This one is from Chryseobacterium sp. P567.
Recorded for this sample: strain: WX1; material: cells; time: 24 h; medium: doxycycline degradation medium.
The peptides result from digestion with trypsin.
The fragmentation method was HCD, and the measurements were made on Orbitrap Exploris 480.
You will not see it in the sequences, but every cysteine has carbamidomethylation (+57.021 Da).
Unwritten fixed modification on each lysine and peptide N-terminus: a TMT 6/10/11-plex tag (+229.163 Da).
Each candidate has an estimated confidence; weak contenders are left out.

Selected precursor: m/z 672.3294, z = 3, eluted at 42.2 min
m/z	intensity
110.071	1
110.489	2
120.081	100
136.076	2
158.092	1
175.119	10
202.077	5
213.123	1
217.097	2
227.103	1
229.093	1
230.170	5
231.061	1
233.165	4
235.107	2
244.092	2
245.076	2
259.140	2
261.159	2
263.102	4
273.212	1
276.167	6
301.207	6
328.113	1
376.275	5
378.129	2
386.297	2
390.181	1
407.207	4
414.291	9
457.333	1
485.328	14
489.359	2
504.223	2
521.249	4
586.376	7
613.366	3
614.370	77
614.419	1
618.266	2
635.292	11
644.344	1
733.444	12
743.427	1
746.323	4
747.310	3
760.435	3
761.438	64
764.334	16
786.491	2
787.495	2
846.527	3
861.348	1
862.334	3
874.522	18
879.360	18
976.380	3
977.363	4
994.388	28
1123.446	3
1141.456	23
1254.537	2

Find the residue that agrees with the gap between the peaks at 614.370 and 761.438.
The residue matching the gap of 147.068 is phenylalanine (F), residue mass 147.068.

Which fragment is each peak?
175.119  y1
276.167  y2
407.207  y3
521.249  y4
635.292  y5
764.334  y6
879.360  y7
994.388  y8
1141.456  y9
1254.537  y10
301.207  b1
414.291  b2
485.328  b3
614.370  b4
761.438  b5
874.522  b6
158.092  y1-NH3
259.140  y2-NH3
390.181  y3-NH3
504.223  y4-NH3
618.266  y5-NH3
746.323  y6-H2O
747.310  y6-NH3
861.348  y7-H2O
862.334  y7-NH3
976.380  y8-H2O
977.363  y8-NH3
1123.446  y9-H2O
743.427  b5-H2O
273.212  a1
386.297  a2
457.333  a3
586.376  a4
733.444  a5
846.527  a6
229.093  internal NN
231.061  internal DD
233.165  internal FL-CO
235.107  internal FD-CO
244.092  internal EN
245.076  internal DE
261.159  internal FL
263.102  internal FD
378.129  internal FDD
120.081  Imm-F
230.170  whole tag

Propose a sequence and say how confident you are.
ALAEFLFDDENNMTR, probability 99%

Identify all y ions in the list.
y1, y2, y3, y4, y5, y6, y7, y8, y9 and y10.

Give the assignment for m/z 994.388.
Identity of m/z 994.388: y8 - the last 8 residues (DDENNMTR), charge 1+.

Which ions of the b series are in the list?
b1, b2, b3, b4, b5 and b6.

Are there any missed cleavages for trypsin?
Zero.